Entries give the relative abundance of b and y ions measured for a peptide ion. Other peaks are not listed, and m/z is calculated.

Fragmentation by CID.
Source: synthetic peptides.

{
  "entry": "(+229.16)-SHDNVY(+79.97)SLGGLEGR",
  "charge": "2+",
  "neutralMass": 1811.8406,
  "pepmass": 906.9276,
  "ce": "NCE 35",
  "mzs": [569.288, 1244.567, 588.310, 819.872, 1130.524, 788.426, 1031.456, 1496.653, 1581.715, 1638.736, 1282.567, 1359.594, 531.289, 683.331, 782.399, 317.202, 701.394, 565.766, 1025.429, 1225.545, 454.261, 748.830, 361.183, 680.301, 1339.588, 1452.672, 474.267, 670.298, 1112.461, 641.787, 556.734, 613.276, 516.232, 726.840, 791.361],
  "intensities": [100, 76, 22, 22, 16, 15, 15, 14, 14, 14, 13, 13, 12, 12, 12, 11, 11, 8, 8, 8, 7, 7, 6, 6, 6, 6, 5, 5, 5, 4, 3, 3, 2, 2, 2],
  "label": ["b3+", "y11+", "y6+", "b13++", "y10+", "y8+", "y9+", "y13+", "b12+", "b13+", "b9+", "y12+", "y5+", "b4+", "b5+", "b1+", "y7+", "y10++", "b6+", "b8+", "b2+", "y13++", "y3+", "y12++", "b10+", "b11+", "y4+", "b10++", "b7+", "b9++", "b7++", "b8++", "y9++", "b11++", "b12++"]
}

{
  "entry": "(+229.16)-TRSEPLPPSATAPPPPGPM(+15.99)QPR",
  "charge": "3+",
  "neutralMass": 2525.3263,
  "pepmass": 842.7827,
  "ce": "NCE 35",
  "mzs": [719.399, 545.279, 1089.551, 1437.790, 710.356, 767.925, 448.226, 683.880, 807.409, 816.451, 992.498, 496.753, 798.393, 895.445, 800.446, 913.530, 399.700, 633.356, 505.795, 597.838, 1366.753, 554.322, 644.318, 758.882, 912.477, 942.015, 1128.088, 1160.588, 580.798, 701.340, 703.394, 1176.615, 1194.668, 1261.636, 1419.705],
  "intensities": [100, 63, 43, 26, 24, 17, 16, 16, 15, 13, 11, 9, 8, 8, 6, 5, 4, 4, 3, 3, 3, 2, 2, 2, 2, 2, 2, 2, 1, 1, 1, 1, 1, 1, 1],
  "label": ["b12++", "y10++", "y10+", "b12+", "y14++", "b13++", "y8++", "b11++", "y16++", "b14++", "y9+", "y9++", "y7+", "y8+", "b5+", "b6+", "y7++", "b10++", "b7++", "b9++", "b11+", "b8++", "y5+", "y15++", "y18++", "b17++", "b20++", "y11+", "y11++", "y6+", "b4+", "b21++", "b9+", "y12+", "y14+"]
}

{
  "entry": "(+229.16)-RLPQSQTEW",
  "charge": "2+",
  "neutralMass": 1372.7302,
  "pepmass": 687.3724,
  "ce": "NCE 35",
  "mzs": [585.327, 520.806, 386.271, 563.246, 499.355, 470.282, 939.557, 875.389, 724.467, 1169.648, 362.737, 406.253, 988.473, 1040.605, 596.408, 811.499, 650.278, 205.097, 334.140, 435.187],
  "intensities": [100, 26, 21, 21, 19, 18, 14, 13, 12, 10, 8, 6, 6, 6, 5, 5, 4, 3, 2, 2],
  "label": ["b8++", "b7++", "b1+", "y4+", "b2+", "b6++", "b6+", "y7+", "b4+", "b8+", "b4++", "b5++", "y8+", "b7+", "b3+", "b5+", "y5+", "y1+", "y2+", "y3+"]
}

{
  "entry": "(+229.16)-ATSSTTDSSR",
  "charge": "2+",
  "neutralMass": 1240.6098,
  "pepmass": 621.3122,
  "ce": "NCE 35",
  "mzs": [893.441, 349.183, 941.417, 576.319, 840.369, 1067.505, 489.287, 677.367, 778.414, 565.258, 753.337, 980.473, 301.207, 402.255, 464.210, 666.305, 471.212, 175.119, 262.151, 283.132, 377.172, 420.688],
  "intensities": [100, 65, 17, 13, 11, 11, 9, 9, 9, 8, 8, 8, 7, 6, 4, 4, 3, 2, 2, 2, 1, 1],
  "label": ["b7+", "y3+", "y9+", "b4+", "y8+", "b9+", "b3+", "b5+", "b6+", "y5+", "y7+", "b8+", "b1+", "b2+", "y4+", "y6+", "y9++", "y1+", "y2+", "y5++", "y7++", "y8++"]
}

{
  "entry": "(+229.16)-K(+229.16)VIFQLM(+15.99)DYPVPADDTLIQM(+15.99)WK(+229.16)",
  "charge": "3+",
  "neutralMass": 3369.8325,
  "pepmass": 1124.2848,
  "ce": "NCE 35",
  "mzs": [905.023, 1092.531, 1074.708, 806.962, 1562.809, 1104.095, 725.431, 781.908, 879.969, 1612.917, 1809.038, 1758.930, 837.449, 855.489, 376.276, 1046.581, 1267.703, 950.533, 989.068, 961.500, 1164.665, 1449.854, 1279.692, 1405.250, 562.355, 1187.792, 1394.719, 594.399, 709.390, 1063.617, 1921.993, 537.857, 799.581, 946.649, 953.549, 1331.732, 1498.289, 473.828, 1019.014, 1334.827, 587.428, 831.442, 1465.756, 1661.877, 343.752, 400.294, 475.770, 667.917, 686.497, 697.863, 1154.619, 1213.103, 1286.637, 1343.179, 1149.073, 1392.713, 1906.091],
  "intensities": [100, 72, 70, 69, 69, 63, 61, 43, 21, 20, 20, 19, 17, 17, 16, 14, 14, 12, 12, 11, 10, 10, 9, 9, 8, 8, 7, 6, 6, 6, 6, 5, 5, 5, 5, 5, 5, 4, 4, 4, 3, 3, 3, 3, 2, 2, 2, 2, 2, 2, 2, 2, 2, 2, 1, 1, 1],
  "label": ["b11++", "y16++", "b5+", "b9++", "y11+", "b15++", "b8++", "y11++", "y13++", "b9+", "b11+", "y13+", "y4+", "b10++", "y1+", "b14++", "b18++", "y5+", "b13++", "y14++", "y7+", "b8+", "y8+", "b20++", "y2+", "b6+", "y9+", "b6++", "y3+", "y6+", "y14+", "b5++", "b3+", "b4+", "b12++", "b19++", "b21++", "b4++", "y15++", "b7+", "b1+", "y12++", "y10+", "y12+", "b2++", "b3++", "y5++", "b7++", "b2+", "y9++", "b16++", "y18++", "y19++", "y20++", "y17++", "y21++", "b12+"]
}